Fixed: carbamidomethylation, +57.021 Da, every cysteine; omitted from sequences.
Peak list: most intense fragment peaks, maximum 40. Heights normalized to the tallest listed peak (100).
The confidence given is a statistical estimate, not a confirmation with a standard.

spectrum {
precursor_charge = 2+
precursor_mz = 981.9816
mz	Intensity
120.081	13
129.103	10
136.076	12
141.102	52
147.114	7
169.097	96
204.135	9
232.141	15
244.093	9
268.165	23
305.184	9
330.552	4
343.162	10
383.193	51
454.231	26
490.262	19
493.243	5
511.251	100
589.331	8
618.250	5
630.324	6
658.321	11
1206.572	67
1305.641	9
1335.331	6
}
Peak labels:
- F immonium, 120.081
- y1-H2O+, 129.103
- Y immonium, 136.076
- a2+, 141.102
- y1+, 147.114
- b2+, 169.097
- y2+, 204.135
- internal DAG, 244.093
- b3+, 268.165
- y3+, 305.184
- internal VDAG, 343.162
- b4+, 383.193
- b5+, 454.231
- y5+, 490.262
- b6-H2O+, 493.243
- b6+, 511.251
- y6+, 589.331
- internal PNDYQ, 618.250
- a7+, 630.324
- b7+, 658.321
- y11+, 1206.572
- y12+, 1305.641
Top hit: (+26)-AAVDAGFVPNDYQVGQTGK (probable)
Modified residues: an acetaldehyde adduct on the N-terminus | Theoretical neutral mass: 1961.9483 Da | Mass error: +0.2 ppm | Share of listed intensity explained: 96% | Bond coverage: 12 of 18 | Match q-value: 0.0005 | From protein: Electron transfer flavoprotein subunit alpha (fixB, Q0KDF9) | Protein positions: 230-248 | Order not fixed by the main ion series: A1-A2, P9-Q13, G15-Q16

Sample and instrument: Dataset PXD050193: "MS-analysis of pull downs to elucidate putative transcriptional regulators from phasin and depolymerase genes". In terms of species, the sample is from Cupriavidus necator H16. Conditions of this sample: strain: Re2058/pCB113 (derived from H16); material: promoter pull-down eluate from crude protein extract; medium: mineral salts medium with canola oil and urea; treatment: promoter DNA pull-down. The peptides result from digestion with trypsin. MS instrument: Q Exactive HF. Note that fragments of known charge are reported as if singly charged.